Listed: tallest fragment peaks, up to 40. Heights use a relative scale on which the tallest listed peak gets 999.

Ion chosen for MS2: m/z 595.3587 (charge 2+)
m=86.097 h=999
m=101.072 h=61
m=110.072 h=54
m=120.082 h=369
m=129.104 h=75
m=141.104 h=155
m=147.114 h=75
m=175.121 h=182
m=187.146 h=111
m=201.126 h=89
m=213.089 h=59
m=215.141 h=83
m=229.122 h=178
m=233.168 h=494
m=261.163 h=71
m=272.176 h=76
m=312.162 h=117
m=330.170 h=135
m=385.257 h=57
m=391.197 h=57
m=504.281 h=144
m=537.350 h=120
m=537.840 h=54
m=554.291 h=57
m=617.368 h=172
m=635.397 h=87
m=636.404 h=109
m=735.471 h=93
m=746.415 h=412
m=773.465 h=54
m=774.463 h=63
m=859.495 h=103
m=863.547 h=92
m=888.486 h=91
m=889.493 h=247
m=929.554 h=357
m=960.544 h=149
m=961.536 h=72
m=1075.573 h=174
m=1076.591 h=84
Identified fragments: -
Assignment: none found
Measured neutral mass: 1188.703 Da

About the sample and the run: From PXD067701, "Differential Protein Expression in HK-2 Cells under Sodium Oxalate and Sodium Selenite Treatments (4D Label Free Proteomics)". Organism of origin: Homo sapiens. Experimental condition: strain: HK-2; material: cells. The protease used was trypsin. Setup: Q Exactive, HCD.